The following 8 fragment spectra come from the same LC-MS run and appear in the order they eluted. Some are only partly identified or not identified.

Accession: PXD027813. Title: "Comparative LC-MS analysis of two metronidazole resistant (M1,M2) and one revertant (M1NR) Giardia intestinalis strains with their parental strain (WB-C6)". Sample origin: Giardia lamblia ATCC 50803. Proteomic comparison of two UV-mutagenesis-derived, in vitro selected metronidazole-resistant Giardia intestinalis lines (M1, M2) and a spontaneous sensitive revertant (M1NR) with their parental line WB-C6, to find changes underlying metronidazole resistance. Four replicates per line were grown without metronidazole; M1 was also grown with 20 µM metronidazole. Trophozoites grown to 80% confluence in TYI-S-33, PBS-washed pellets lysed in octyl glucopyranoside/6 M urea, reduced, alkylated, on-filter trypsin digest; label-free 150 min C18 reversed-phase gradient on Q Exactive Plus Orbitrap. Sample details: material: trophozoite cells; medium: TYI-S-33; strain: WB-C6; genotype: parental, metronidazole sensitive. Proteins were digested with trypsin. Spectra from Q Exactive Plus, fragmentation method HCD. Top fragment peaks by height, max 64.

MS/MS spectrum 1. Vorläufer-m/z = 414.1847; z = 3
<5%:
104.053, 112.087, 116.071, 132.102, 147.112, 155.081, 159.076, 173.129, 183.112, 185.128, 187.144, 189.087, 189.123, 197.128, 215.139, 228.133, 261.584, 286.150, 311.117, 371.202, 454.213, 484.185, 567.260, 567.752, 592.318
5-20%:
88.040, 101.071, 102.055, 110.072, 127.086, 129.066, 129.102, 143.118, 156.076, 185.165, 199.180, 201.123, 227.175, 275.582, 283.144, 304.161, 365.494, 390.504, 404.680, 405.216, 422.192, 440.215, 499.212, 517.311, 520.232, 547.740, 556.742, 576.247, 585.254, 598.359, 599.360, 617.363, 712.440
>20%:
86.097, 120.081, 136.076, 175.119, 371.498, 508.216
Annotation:
mz,ion
175.119,y1
120.081,immonium F
371.498,y10+++
508.216,y9++
390.504,y11+++
585.254,y11++
101.071,a2
556.742,y10++
129.066,b2
499.212,y9-H2O++
576.247,y11-H2O++
547.740,y10-H2O++
371.202,y3-NH3
592.318,y5
112.087,immonium R-NH3
Top candidate: AGPGDNVGFNVR, carrying a calcium ion in place of two protons (+37.947 Da) at an undetermined site (highly likely, 90%)

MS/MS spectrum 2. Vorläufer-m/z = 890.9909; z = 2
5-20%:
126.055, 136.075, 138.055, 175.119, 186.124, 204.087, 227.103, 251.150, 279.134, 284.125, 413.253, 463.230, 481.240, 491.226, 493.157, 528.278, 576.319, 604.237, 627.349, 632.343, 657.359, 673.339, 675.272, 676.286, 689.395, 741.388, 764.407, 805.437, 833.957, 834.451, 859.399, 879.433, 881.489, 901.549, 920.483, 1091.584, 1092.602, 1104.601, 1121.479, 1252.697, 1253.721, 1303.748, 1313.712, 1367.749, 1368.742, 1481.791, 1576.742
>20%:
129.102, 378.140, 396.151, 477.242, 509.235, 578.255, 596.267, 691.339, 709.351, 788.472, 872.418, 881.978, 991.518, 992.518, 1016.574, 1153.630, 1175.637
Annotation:
mz,ion
1153.630,y11
477.242,y5
1016.574,y10
881.978,precursor-NH3++
788.472,y8
992.518,b9
901.549,y9
627.349,b6
689.395,y7
764.407,b7
528.278,b5
879.433,b8
741.388,y14++
881.489,precursor-H2O++
175.119,y1
1303.748,b12
576.319,y6
805.437,y15++
1091.584,b10
1252.697,y12
833.957,y16++
413.253,b4
1481.791,y14
Top candidate: LGKNDVHDIVLVGGSTR with an M+1 precursor (almost certain, 99%)

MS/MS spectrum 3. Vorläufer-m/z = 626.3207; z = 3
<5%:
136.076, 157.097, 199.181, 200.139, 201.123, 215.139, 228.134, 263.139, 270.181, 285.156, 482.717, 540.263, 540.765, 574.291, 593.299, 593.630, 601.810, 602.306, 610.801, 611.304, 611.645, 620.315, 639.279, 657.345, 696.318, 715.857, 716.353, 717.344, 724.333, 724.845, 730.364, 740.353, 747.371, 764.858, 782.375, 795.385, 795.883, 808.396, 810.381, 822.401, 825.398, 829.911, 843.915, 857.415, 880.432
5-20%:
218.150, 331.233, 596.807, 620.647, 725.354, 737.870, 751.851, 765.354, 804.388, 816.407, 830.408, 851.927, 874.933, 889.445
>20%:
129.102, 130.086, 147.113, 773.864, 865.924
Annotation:
mz,ion
147.113,y1
130.086,y1-NH3
129.102,a2
331.233,y3
218.150,y2
851.927,y16-H2O++
889.445,y17++
620.647,precursor-NH3+++
804.388,y15++
136.076,immonium Y
200.139,y2-H2O
795.883,y15-NH3++
880.432,y17-H2O++
795.385,y15-H2O++
808.396,y8
157.097,b2
201.123,y2-NH3
593.299,y12-NH3++
574.291,y16+++
747.371,y14++
602.306,y12++ iso1
620.315,precursor-H2O+++
601.810,y12++
270.181,b3
285.156,int GIN
Top candidate: VGINYQPPTVIPGGDLAK + a calcium ion in place of two protons (+37.947 Da) (site open) (highly likely, 90%)

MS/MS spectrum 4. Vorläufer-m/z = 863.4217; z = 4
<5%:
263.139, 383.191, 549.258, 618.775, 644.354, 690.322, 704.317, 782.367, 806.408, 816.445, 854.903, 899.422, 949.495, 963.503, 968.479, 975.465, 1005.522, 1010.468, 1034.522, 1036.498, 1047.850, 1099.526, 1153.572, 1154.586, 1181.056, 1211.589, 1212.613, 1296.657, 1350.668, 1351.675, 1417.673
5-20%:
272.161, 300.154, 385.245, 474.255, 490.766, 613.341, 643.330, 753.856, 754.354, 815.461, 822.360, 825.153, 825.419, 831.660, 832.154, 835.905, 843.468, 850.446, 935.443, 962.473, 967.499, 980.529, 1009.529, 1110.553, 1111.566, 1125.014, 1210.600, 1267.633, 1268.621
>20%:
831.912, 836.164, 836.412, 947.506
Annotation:
mz,ion
947.506,y9
474.255,y9++
1111.566,y10 iso1
935.443,y16-H2O++
850.446,y8
272.161,a3
1110.553,y10
300.154,b3
643.330,b6
1296.657,y11
Top candidate: LDAETLLPC(cam)THITPDNQAYWYPPGHGDVLR with an M+1 precursor (about even, 60%)

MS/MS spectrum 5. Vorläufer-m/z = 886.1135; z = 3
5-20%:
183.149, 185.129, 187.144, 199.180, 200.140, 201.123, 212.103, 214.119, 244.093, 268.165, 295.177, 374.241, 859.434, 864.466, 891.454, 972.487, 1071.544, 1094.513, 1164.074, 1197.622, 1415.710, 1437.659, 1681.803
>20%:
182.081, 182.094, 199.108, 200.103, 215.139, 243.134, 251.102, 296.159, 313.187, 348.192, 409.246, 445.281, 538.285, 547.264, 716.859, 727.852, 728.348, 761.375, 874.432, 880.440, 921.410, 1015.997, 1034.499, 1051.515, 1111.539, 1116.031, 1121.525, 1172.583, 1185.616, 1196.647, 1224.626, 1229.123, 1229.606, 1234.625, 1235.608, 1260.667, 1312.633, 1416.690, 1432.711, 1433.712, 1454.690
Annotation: no assignments
Top candidate: none found

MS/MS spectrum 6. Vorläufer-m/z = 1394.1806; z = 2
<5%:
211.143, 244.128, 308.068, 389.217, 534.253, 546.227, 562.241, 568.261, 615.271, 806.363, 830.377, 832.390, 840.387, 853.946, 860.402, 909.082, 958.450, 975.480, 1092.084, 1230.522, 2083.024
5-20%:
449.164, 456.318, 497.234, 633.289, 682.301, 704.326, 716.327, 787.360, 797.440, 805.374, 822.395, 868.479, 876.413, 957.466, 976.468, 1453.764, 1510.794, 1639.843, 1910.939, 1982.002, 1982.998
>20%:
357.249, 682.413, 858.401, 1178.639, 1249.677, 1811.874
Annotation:
mz,ion
682.413,y6
357.249,y3
1178.639,y11
1811.874,y18
858.401,b9-H2O
1249.677,y12
787.360,b8-H2O
456.318,y4
1910.939,y19
797.440,y7
633.289,b6
497.234,int PNVAD
868.479,y8
1982.998,y20 iso1
805.374,b8
1510.794,y15
704.326,b7
1453.764,y14
449.164,b4
1982.002,y20
876.413,b9
1639.843,y16
957.466,b10-H2O
2083.024,y21
975.480,b10
615.271,b6-H2O
389.217,int FGLA
211.143,int PL
244.128,int AAT
Top candidate: DEFGLAATAVGDEGGFAPNVADPEVPLK with an M+1 precursor (almost certain, 99%)

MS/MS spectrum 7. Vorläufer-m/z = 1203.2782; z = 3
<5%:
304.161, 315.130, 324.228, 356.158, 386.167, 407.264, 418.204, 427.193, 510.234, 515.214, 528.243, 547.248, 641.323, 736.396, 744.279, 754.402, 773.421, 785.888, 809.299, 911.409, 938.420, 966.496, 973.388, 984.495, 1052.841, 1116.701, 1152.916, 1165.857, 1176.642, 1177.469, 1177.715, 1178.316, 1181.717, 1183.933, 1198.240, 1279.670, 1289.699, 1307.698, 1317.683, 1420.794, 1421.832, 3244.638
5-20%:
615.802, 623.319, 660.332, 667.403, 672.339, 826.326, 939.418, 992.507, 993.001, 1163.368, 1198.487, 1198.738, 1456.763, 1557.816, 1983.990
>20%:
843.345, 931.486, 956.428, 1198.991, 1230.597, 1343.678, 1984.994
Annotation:
mz,ion
1230.597,y11
1343.678,y12
843.345,b8
1984.994,y19 iso1
956.428,b9
931.486,y8
667.403,int PLITLE
939.418,b9-NH3
993.001,y19++ iso1
1557.816,y14
615.802,y11++
826.326,b8-NH3
1983.990,y19
660.332,y5
1456.763,y13
992.507,y19++
672.339,y12++
315.130,b3
1279.670,b12
324.228,int IPL
356.158,int PSGN
547.248,y4
386.167,b4
515.214,b5
528.243,int PSGNAT
744.279,b7
418.204,y3
773.421,y6
938.420,b9-H2O
427.193,int PSGNA
304.161,y2
Top candidate: DQAAEDNVIPLITLEPSGNATILPSDGTILENER with an M+2 precursor (highly likely, 95%)

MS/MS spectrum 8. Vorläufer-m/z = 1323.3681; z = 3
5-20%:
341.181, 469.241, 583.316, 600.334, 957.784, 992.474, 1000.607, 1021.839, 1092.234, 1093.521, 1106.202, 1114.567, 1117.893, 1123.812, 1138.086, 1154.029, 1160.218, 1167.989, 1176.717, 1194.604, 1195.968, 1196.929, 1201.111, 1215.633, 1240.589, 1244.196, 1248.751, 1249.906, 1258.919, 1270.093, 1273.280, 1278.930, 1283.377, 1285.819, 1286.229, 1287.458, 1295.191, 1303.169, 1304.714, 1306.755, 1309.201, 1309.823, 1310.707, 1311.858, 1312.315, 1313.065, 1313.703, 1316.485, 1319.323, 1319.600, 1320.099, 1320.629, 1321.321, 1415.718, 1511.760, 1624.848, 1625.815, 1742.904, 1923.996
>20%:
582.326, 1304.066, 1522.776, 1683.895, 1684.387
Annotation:
mz,ion
1684.387,y30++
582.326,b6-H2O
1522.776,y27++
1415.718,y25++
600.334,b6
1511.760,y13
1923.996,y17
583.316,b6-NH3
469.241,b5-H2O
1093.521,y9
341.181,b4-H2O
1624.848,y14
992.474,y8
1138.086,y20++
Top candidate: GSITQIPLITLPN(deam)DDITHIIADLSAFITEGQIFQDR with an M+1 precursor (about even, 55%); else GSITQIPLITLPNDDITHIIADLSAFITEGQIFQDR with an M+2 precursor (less likely, 35%)
The extra dalton could be deamidation or an isotope peak.